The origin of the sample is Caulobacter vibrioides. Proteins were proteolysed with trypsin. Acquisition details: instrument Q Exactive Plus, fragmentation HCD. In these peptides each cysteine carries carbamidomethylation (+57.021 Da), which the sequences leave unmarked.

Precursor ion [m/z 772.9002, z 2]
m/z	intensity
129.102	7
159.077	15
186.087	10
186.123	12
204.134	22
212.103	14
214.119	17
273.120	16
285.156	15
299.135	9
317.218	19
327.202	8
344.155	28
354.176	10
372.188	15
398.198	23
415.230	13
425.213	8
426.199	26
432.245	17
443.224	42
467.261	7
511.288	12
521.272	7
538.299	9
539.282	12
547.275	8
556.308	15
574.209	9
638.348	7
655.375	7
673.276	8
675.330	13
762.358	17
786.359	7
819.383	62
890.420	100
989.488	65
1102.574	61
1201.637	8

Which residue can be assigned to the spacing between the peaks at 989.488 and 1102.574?
Here the gap is 113.086, a match for leucine or isoleucine (L/I) with its residue mass of 113.084.

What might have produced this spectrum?
* ASANVLVAGSGADDIGK (99%)

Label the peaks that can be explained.
- 129.102: y1-H2O
- 159.077: b2
- 186.087: AN internal
- 186.123: y2-H2O
- 204.134: y2
- 212.103: b3-H2O
- 214.119: NV internal
- 273.120: SAN internal
- 285.156: ANV internal
- 317.218: y3
- 327.202: NVL internal
- 344.155: b4
- 372.188: SANV internal
- 415.230: a5
- 425.213: b5-H2O
- 426.199: b5-NH3
- 432.245: y4
- 443.224: b5
- 538.299: b6-H2O
- 539.282: b6-NH3
- 547.275: y5
- 556.308: b6
- 638.348: b7-NH3
- 655.375: b7
- 675.330: y7
- 762.358: y8
- 819.383: y9
- 890.420: y10
- 989.488: y11
- 1102.574: y12
- 1201.637: y13